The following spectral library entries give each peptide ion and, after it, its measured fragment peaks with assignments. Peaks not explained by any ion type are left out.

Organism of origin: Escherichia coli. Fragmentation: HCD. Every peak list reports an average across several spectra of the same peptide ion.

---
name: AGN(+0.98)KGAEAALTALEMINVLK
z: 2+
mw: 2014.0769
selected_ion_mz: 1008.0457
masses: [147.113,215.139,228.134,244.092,244.129,260.197,359.266,372.187,411.200,429.208,472.249,473.308,500.245,585.311,586.393,611.278,629.287,649.832,672.336,682.315,700.322,715.353,717.433,771.360,846.475,856.455,878.456,884.446,886.504,944.015,959.560,972.527,999.039,1030.597,1056.536,1131.644,1132.630,1169.611,1170.605,1244.730,1298.665,1315.764,1386.803,1429.702,1515.842,1542.782,1586.881,1643.904]
heights: [36.8,19.5,13.6,55.8,97.1,49.8,16.3,54.7,12.8,30.2,14.3,61.2,52.3,14.8,23.7,16.5,59.8,37.5,20.4,14.3,52.5,18.1,36.5,51.4,46.2,14.5,24.9,58.5,50.9,44.0,37.4,20.1,39.4,58.7,29.7,100.0,52.1,23.5,23.5,75.4,23.1,79.3,77.2,17.6,57.5,14.8,23.8,97.8]
ann: ["y1","int(LT)","int(IN)","b3","int(N(+0.98)K)","y2","y3","b4","b5-H2O","b5","a6","y4","b6","b13²⁺","y5","b7-H2O","b7","b14²⁺","a8","b8-H2O","b8","b15²⁺","y6","b9","y7","a10","b18²⁺","b10","y17²⁺","y18²⁺","y8","y19²⁺","precursor-H2O²⁺","y9","b12","y10","y10 iso1","b13","b13 iso1","y11","b14","y12","y13","b15","y14","b16","y15","y16"]
Est. probability: 0.99

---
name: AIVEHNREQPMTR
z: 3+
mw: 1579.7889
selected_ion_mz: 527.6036
masses: [110.072,112.087,157.134,175.119,185.129,201.124,229.119,284.197,466.230,503.924,504.260,516.258,576.274,584.787,632.314,640.302,640.799,649.308,690.329,698.842,755.385]
heights: [12.6,2.9,64.7,12.7,28.1,4.7,3.0,3.3,11.0,3.8,13.6,11.7,6.8,38.0,3.9,6.2,7.7,47.1,8.1,100.0,4.7]
ann: ["imm(H)","imm(R-NH3)","a2","y1","b2","int(VE-CO)","int(VE)","b3","y11³⁺","y12³⁺","y4","y8²⁺","y9-NH3²⁺","y9²⁺","y5","y10-H2O²⁺","y10-NH3²⁺","y10²⁺","y11-NH3²⁺","y11²⁺","y12²⁺"]
Est. probability: 0.99

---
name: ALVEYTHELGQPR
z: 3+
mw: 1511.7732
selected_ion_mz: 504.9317
masses: [136.076,157.134,158.092,175.119,185.129,255.145,272.172,300.155,418.723,457.253,550.778,570.336,606.294,615.306,615.799,836.436,937.487]
heights: [38.8,100.0,11.0,66.1,52.1,8.4,16.7,7.1,26.5,20.8,11.9,32.5,14.4,20.9,9.0,22.5,10.8]
ann: ["imm(Y)","a2","y1-NH3","y1","b2","y2-NH3","y2","int(ELG)","y7²⁺","y4","y9²⁺","y5","y10-H2O²⁺","y10²⁺","y10²⁺ iso1","y7","y8"]
Est. probability: 0.99

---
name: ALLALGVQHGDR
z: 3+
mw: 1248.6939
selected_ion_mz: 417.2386
masses: [110.072,157.134,158.092,175.119,185.128,242.150,298.132,347.167,384.690,441.232,476.751,484.225,595.258,612.283,711.352,768.373,881.456]
heights: [10.0,100.0,9.4,75.3,48.1,9.6,9.0,14.2,24.0,22.6,13.4,26.4,7.8,24.4,6.9,44.2,14.8]
ann: ["imm(H)","a2","y1-NH3","y1","b2","int(ALG)","y5-NH3²⁺","y3","y7²⁺","y8²⁺","y9²⁺","y4","y5-NH3","y5","y6","y7","y8"]
Est. probability: 0.99

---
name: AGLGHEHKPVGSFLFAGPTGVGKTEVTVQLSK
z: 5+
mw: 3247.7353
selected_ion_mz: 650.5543
masses: [234.146,347.230,436.232,458.264,475.290,565.275,574.359,595.344,644.878,659.341,673.391,675.406,715.884,723.914,774.475,780.413,789.417,791.944,800.951,824.938,827.461,830.430,836.470,853.446,903.518,1004.565,1189.681]
heights: [24.9,19.7,9.5,8.8,19.3,11.5,13.9,13.4,7.5,50.1,39.5,34.1,100.0,31.0,17.2,13.3,51.3,14.9,39.9,15.7,13.3,15.0,25.7,25.8,13.9,31.7,21.7]
ann: ["y2","y3","b5","y4-NH3","y4","b6","y5","y11²⁺","y12²⁺","b13²⁺","y13²⁺","y6","b14²⁺","y14²⁺","y7","b15-H2O²⁺","b15²⁺","y16-H2O²⁺","y16²⁺","b16²⁺","y17-H2O²⁺","b8","y17²⁺","b17²⁺","y8","y9","y11"]
Est. probability: 0.99